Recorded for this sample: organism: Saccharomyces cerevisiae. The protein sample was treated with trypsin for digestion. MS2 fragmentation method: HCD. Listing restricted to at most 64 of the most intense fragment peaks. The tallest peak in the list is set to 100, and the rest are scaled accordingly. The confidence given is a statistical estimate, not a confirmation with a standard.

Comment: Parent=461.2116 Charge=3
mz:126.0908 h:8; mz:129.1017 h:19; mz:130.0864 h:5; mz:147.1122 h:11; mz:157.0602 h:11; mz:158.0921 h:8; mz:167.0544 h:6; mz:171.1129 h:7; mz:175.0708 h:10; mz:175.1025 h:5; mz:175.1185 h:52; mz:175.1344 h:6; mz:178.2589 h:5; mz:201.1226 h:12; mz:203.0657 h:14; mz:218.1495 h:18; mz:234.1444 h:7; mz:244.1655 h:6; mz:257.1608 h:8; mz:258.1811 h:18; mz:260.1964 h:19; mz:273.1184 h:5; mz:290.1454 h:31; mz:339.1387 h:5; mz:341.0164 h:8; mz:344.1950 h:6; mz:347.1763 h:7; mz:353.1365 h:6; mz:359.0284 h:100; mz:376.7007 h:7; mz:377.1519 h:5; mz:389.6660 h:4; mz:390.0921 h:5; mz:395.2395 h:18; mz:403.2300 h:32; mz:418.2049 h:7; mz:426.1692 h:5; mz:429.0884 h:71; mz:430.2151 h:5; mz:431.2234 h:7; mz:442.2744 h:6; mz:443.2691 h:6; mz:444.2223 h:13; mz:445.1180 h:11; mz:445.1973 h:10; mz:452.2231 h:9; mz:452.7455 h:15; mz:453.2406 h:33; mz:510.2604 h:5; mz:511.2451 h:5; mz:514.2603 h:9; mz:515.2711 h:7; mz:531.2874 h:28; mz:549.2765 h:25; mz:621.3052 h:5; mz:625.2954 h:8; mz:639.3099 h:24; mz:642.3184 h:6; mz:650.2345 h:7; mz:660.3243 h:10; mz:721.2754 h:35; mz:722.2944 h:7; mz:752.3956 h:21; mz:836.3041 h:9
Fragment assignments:
y1 +R 175.1185
y2 +D 290.1454
y3 +I 403.2300
y4 +Q 531.2874
y5 +E 660.3243
b3 +KAM[+15.9949] 347.1763
b6 +M[+15.9949]NN 722.2944
b7^2+ +E 426.1692
y1-NH3 158.0921
y2-NH3 273.1184
y4-NH3 514.2603
y5-H2O 642.3184
b6-NH3^2+ 353.1365
Interpretation: KAM[+15.9949]M[+15.9949]NNEQIDR (99%)
Modified residues: oxidation on M3 and oxidation on M4
Precursor mass error: +0.3 ppm
Cleavages seen: 6 of 10
Precursor neutral mass: 1380.613 Da